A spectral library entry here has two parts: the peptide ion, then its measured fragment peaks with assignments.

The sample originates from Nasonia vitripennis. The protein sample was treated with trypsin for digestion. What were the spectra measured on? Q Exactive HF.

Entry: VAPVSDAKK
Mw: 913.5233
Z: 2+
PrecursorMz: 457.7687
data:
  - [70.07, 150, "immonium P"]
  - [72.08, 171, "immonium V"]
  - [84.04, 41]
  - [84.08, 106, "immonium K-NH3"]
  - [86.10, 73]
  - [110.07, 17]
  - [129.10, 702, "y1-H2O"]
  - [130.09, 48, "y1-NH3"]
  - [143.12, 295, "a2"]
  - [147.11, 128, "y1"]
  - [169.13, 219, "internal PV-CO"]
  - [171.11, 241, "b2"]
  - [197.13, 129, "internal PV"]
  - [200.14, 18, "internal AK"]
  - [204.13, 39]
  - [212.14, 18]
  - [215.14, 17]
  - [230.15, 69]
  - [346.24, 58, "y3"]
  - [351.20, 15]
  - [363.71, 69, "y7-H2O²⁺"]
  - [372.72, 999, "y7²⁺"]
  - [373.27, 13]
  - [397.71, 14]
  - [399.19, 44, "internal PVSD"]
  - [406.22, 18]
  - [406.72, 62]
  - [408.23, 61, "y8²⁺"]
  - [424.91, 30]
  - [425.24, 14]
  - [448.23, 31]
  - [470.22, 58, "internal PVSDA"]
  - [525.27, 15]
  - [534.28, 32]
  - [548.30, 263, "y5"]
  - [598.32, 44, "internal PVSDAK"]
  - [647.37, 104, "y6"]
  - [683.33, 142]
  - [684.34, 190]
  - [744.43, 206, "y7"]
Confidence: near certain

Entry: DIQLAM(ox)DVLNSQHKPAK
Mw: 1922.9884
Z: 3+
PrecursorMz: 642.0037
data:
  - [136.08, 457]
  - [147.11, 174, "y1"]
  - [175.12, 250]
  - [183.11, 55]
  - [185.16, 64]
  - [199.18, 111]
  - [201.12, 898, "a2"]
  - [219.11, 177]
  - [229.12, 205, "b2"]
  - [230.08, 579]
  - [247.11, 151]
  - [267.12, 53]
  - [311.11, 205]
  - [315.20, 240, "y3"]
  - [338.18, 122]
  - [357.18, 222, "b3"]
  - [382.14, 70]
  - [559.97, 46]
  - [578.29, 59]
  - [609.83, 52, "y11-H2O²⁺"]
  - [610.25, 127]
  - [632.31, 45]
  - [692.35, 118, "y12²⁺"]
  - [695.88, 55, "y13-CH4SO²⁺"]
  - [727.88, 206, "y13²⁺"]
  - [742.34, 170]
  - [752.41, 108, "y14-CH4SO²⁺"]
  - [784.40, 137, "y14²⁺"]
  - [807.94, 46]
  - [839.00, 45]
  - [839.93, 117, "y15-NH3²⁺"]
  - [840.42, 62]
  - [848.45, 50, "y15²⁺"]
  - [864.42, 44]
  - [902.37, 306]
  - [909.49, 119, "y8"]
  - [973.40, 999]
  - [989.41, 48]
  - [1022.57, 46, "y9"]
  - [1056.45, 46]
Confidence: near certain